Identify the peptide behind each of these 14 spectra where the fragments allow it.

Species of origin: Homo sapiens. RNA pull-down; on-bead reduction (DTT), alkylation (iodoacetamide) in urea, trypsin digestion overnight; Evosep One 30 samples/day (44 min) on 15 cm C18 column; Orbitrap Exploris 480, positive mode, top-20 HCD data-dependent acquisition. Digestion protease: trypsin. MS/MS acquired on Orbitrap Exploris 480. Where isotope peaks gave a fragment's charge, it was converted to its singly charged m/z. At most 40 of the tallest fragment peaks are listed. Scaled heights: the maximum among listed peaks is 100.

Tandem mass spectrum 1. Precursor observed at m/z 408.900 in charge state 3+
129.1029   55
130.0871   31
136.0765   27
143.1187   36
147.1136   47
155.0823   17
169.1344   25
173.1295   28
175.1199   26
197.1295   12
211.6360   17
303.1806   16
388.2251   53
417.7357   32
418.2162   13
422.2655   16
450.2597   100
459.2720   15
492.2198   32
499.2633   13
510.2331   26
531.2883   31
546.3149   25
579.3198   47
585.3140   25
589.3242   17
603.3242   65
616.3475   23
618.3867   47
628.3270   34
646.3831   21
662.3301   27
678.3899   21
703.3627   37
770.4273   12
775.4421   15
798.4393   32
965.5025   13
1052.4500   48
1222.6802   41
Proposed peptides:
1) (+57.02)-RVHPVSTMIK 0.50
2) RVH(+57.02)PVSTMIK 0.20
The fragments leave the site open.
Fragment annotation, assuming the first:
129.1029  y1-18
130.0871  y1-17
147.1136  y1
388.2251  y7^2+
417.7357  b7^2+
422.2655  a3
450.2597  b3
531.2883  b9-17^2+
579.3198  y5
618.3867  a5
646.3831  b5
678.3899  y6
775.4421  y7
965.5025  b8

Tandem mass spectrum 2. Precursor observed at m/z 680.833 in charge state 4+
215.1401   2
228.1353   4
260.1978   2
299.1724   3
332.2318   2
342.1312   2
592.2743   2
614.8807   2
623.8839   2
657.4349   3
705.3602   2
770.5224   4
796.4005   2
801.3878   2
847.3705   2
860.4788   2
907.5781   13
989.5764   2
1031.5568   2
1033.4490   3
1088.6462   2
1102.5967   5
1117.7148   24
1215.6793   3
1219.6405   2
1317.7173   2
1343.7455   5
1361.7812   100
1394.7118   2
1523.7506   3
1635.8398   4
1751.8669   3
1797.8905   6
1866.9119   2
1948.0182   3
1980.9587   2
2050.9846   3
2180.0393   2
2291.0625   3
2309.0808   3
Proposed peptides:
1) VQALEEANNDLENKIQDWYDK(+57.02)K 0.35
Fragment annotation:
228.1353  b2
299.1724  b3
332.2318  y2
796.4005  y5
1394.7118  y10
1523.7506  y11
1751.8669  y13
2050.9846  y16
2180.0393  y17
2291.0625  y18-18
2309.0808  y18

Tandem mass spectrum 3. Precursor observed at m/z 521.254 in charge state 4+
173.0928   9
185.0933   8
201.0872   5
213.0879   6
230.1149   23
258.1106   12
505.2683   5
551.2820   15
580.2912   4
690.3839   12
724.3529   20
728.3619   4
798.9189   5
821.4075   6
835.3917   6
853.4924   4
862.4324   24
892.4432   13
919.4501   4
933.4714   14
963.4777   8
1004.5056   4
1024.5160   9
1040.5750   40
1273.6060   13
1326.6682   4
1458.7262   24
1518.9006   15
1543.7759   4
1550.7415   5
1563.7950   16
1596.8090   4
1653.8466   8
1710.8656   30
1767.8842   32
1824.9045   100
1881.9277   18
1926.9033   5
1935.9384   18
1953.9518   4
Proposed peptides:
1) (+57.02)-AEGGGGGGRPGAPAAGDGKTEQK 0.45
2) AE(+57.02)GGGGGGRPGAPAAGDGKTEQK 0.10
The fragments leave the site open.
Fragment annotation, assuming the first:
230.1149  a2
258.1106  b2
505.2683  y4
551.2820  y11^2+
690.3839  y6
798.9189  y17^2+
835.3917  b10-18
862.4324  y8
933.4714  y9
1004.5056  y10
1326.6682  y14
1596.8090  y17
1653.8466  y18
1710.8656  y19
1767.8842  y20
1824.9045  y21
1935.9384  y22-18
1953.9518  y22

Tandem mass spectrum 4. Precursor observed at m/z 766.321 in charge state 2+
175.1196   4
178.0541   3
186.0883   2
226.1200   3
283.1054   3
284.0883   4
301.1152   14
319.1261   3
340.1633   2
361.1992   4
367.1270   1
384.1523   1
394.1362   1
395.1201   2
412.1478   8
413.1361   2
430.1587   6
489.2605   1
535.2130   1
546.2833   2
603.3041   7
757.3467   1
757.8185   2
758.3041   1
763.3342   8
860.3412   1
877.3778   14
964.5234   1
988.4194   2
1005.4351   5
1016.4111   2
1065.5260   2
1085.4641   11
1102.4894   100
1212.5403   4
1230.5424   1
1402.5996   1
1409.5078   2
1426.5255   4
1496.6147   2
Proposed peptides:
1) EN(+0.98)GQPQNC(+57.02)GGQWR 0.95
Chemical formula: C61H90N22O23S
Calculated monoisotopic mass: 1530.6270 Da
Protein match: Filaggrin-2 (FLG2, Q5D862)
Protein positions: 359-371
Protein's organism: Homo sapiens
Residues the ladder does not order: N2-G3
Fragment annotation:
175.1196  y1
186.0883  internal GQ
226.1200  internal QP
284.0883  b3-18
301.1152  internal N(+0.98)GQ
340.1633  internal PQN
361.1992  y2
412.1478  b4-18
413.1361  b4-17
430.1587  b4
489.2605  y3
546.2833  y4
603.3041  y5
757.8185  precursor-17^2+
763.3342  y6
877.3778  y7
1005.4351  y8
1085.4641  y9-17
1102.4894  y9
1230.5424  y10
1402.5996  y12

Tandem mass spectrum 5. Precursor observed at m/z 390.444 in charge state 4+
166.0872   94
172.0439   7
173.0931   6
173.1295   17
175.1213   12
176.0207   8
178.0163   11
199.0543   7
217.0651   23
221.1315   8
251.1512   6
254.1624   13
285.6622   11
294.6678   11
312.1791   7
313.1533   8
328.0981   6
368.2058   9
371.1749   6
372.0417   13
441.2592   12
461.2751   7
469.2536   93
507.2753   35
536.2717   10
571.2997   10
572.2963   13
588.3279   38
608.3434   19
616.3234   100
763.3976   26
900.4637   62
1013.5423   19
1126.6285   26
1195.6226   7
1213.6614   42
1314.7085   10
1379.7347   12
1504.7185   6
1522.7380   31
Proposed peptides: unknown

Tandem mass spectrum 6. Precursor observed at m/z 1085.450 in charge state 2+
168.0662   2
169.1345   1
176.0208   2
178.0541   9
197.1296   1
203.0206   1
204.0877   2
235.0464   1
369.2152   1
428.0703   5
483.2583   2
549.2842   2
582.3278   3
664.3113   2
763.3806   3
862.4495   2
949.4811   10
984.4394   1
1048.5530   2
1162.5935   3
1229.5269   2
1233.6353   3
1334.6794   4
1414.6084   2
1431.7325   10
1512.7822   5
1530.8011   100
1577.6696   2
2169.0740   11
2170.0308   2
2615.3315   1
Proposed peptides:
1) GGGGSGGYYGQGGMSGGGWR(+14.02)GMY 0.35
Fragment annotation:
984.4394  y9
1229.5269  y12
1414.6084  y14
1577.6696  y15

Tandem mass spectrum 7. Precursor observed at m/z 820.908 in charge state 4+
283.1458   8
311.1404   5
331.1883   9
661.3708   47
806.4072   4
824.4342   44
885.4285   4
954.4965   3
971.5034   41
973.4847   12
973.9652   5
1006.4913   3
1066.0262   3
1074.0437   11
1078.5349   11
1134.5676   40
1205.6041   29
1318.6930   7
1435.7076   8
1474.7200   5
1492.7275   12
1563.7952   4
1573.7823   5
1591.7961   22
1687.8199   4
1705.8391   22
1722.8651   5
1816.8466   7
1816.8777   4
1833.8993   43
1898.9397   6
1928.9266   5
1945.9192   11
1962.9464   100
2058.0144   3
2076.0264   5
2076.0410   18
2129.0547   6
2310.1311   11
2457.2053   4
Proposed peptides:
1) (+57.02)-EGIHAQQKEPM(+15.99)IGVNQELAYFYPELFR 0.15
2) EGIHAQQK(+57.02)EPM(+15.99)IGVNQELAYFYPELFR 0.10
3) EGIH(+57.02)AQQKEPM(+15.99)IGVNQELAYFYPELFR 0.10
The fragments leave the site open.
Fragment annotation, assuming the first:
283.1458  internal YF-28
311.1404  internal YF
331.1883  y5^2+
661.3708  y5
824.4342  y6
971.5034  y7
1074.0437  b19^2+
1078.5349  b9
1134.5676  y8
1205.6041  y9
1318.6930  y10
1435.7076  b12
1474.7200  b13-18
1492.7275  b13
1563.7952  a14
1573.7823  b14-18
1591.7961  b14
1687.8199  b15-18
1705.8391  b15
1816.8777  b16-17
1833.8993  b16
1898.9397  b17-64
1945.9192  b17-17
1962.9464  b17
2058.0144  b18-18
2076.0264  b18
2129.0547  b19-18
2310.1311  b20
2457.2053  b21

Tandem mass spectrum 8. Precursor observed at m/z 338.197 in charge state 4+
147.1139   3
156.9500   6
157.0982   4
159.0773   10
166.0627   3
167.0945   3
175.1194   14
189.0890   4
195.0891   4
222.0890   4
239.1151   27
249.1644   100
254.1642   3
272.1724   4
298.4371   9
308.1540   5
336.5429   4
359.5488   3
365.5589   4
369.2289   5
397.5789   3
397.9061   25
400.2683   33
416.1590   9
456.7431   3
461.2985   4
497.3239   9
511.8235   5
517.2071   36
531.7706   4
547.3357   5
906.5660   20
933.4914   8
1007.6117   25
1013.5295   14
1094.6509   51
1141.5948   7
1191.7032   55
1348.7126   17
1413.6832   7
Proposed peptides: no reliable match

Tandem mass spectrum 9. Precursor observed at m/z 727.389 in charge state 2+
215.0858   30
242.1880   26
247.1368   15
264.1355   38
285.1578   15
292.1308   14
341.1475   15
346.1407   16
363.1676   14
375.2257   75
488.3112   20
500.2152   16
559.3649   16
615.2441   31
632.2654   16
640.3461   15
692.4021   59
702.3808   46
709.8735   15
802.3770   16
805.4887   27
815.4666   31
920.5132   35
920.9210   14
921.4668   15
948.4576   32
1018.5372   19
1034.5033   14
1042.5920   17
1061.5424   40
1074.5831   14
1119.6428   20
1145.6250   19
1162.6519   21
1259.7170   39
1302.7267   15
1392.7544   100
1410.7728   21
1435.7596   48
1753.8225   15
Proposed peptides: no confident match

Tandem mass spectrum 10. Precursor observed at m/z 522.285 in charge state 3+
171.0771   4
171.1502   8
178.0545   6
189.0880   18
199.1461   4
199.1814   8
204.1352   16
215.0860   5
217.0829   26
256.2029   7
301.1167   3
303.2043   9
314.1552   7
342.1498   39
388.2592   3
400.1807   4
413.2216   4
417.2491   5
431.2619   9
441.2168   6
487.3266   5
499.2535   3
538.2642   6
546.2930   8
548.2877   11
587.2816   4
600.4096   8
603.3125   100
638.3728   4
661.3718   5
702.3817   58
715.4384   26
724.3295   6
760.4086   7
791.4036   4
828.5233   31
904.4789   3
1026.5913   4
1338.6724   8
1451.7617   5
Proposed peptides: not identified

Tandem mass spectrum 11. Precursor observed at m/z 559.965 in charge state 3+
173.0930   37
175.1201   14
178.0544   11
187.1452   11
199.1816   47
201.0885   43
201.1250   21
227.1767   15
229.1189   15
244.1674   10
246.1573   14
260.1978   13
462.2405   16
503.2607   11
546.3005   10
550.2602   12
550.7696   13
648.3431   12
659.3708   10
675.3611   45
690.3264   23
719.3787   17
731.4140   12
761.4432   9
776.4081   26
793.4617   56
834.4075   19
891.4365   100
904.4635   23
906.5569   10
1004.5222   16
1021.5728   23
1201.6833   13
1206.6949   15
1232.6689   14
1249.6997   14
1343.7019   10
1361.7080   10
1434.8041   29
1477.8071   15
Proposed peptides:
1) AEVEGK(+43.01)DLPEHAVLK 0.40
Fragment annotation:
173.0930  a2
201.0885  b2
260.1978  y2
793.4617  y7
1021.5728  y9
1232.6689  y11-17
1249.6997  y11
1361.7080  y12-17
1477.8071  y13

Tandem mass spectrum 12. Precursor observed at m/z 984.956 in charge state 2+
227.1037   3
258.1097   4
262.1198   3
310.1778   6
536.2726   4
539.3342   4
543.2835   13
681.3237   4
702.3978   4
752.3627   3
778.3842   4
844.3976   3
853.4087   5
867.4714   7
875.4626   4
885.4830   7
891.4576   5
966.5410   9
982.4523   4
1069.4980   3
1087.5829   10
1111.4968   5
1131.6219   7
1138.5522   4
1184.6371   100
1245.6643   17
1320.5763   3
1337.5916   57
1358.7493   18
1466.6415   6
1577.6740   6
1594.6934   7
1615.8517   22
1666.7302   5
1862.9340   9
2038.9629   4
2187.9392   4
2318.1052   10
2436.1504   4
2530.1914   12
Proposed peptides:
1) FNIQEPEEETANQEYK 0.90
Chemical formula: C85H125N21O33
Calculated monoisotopic mass: 1967.8749 Da
Protein match: Palladin (PALLD, Q8WX93)
Protein positions: 945-960
Protein's organism: Homo sapiens
Residues the ladder does not order: F1-N2, P6-E7, N12-E14, Y15-K16
Fragment annotation:
262.1198  b2
310.1778  y2
681.3237  y5
752.3627  y6
853.4087  y7
982.4523  y8
1111.4968  y9
1320.5763  y11-17
1337.5916  y11
1466.6415  y12
1577.6740  y13-17
1594.6934  y13

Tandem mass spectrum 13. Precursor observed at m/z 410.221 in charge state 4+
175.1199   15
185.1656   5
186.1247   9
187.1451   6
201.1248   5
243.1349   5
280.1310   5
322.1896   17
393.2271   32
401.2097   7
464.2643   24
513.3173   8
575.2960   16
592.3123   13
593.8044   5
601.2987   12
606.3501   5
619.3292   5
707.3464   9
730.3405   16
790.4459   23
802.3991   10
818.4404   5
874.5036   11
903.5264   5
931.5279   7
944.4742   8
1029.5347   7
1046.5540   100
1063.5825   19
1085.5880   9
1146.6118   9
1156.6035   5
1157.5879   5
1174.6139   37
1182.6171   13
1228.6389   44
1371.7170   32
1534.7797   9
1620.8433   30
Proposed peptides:
1) (+57.02)-DRRPVHLDQAAFR 0.70
Fragment annotation:
175.1199  y1
243.1349  b3^2+
322.1896  y2
393.2271  y3
401.2097  b6-17^2+
464.2643  y4
575.2960  y5-17
707.3464  y6
790.4459  a6
818.4404  b6
903.5264  a7
931.5279  b7
1029.5347  b8-17
1046.5540  b8
1146.6118  a9
1156.6035  b9-18
1157.5879  b9-17
1174.6139  b9

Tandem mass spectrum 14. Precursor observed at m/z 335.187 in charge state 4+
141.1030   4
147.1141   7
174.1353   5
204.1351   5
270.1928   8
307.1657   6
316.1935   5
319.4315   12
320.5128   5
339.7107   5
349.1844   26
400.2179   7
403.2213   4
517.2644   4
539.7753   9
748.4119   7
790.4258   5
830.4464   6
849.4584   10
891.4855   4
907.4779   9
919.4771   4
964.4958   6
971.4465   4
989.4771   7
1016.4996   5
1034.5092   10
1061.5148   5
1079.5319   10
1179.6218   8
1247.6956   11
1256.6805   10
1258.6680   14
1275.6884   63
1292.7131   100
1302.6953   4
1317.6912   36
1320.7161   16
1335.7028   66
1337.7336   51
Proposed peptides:
1) RLNK(+57.02)HEENLK 0.20
2) RLNKH(+57.02)EENLK 0.10
The fragments leave the site open.
Fragment annotation, assuming the first:
147.1141  y1
270.1928  b2
539.7753  b8^2+
964.4958  b7
1061.5148  b8-17
1337.7336  precursor